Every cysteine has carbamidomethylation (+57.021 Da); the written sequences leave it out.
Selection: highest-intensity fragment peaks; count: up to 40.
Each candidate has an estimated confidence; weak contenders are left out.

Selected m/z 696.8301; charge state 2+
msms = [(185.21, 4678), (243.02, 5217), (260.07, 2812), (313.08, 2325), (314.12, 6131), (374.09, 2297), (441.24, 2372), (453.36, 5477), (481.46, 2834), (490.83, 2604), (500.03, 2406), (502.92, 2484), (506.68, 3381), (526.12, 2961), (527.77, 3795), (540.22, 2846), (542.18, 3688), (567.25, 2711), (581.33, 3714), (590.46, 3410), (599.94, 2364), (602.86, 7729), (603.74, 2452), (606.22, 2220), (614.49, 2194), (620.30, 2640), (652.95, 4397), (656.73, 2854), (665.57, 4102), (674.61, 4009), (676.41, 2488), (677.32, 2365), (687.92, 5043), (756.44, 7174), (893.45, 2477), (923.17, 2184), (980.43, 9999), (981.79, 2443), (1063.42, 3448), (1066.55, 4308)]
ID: LEAVSHTSDMHR[Label:13C(6)15N(4)], 99%
Modifications: a heavy SILAC label on R12
Share of listed intensity explained: 36%
Protein match: Adenylyl cyclase-associated protein 1 (CAP1, Q01518)
Taxon: Homo sapiens
Observed mass: 1391.646 Da
Order taken from the database: L1-E2, T7-D9, M10-H11
Peak identities:
* 185.21 = y1
* 453.36 = y3
* 756.44 = y6
* 893.45 = y7
* 980.43 = y8
* 490.83 = y8(2+)
* 540.22 = y9(2+)
* 243.02 = b2
* 314.12 = b3
* 687.92 = precursor-H2O(2+)

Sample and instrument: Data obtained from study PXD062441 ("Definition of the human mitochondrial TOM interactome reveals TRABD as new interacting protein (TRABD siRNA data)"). This one is from Homo sapiens. The sample: strain: HEK293 Flp-In T-REx; material: whole cell lysate; medium: SILAC DMEM high glucose with 10% dialyzed FBS; time: 72 h after siRNA transfection; silac mix: TRABD siRNA versus non-targeting siRNA. The protease used was trypsin. Instrument = Orbitrap Ascend; fragmentation = HCD. Fragment tolerance: 0.5 m/z.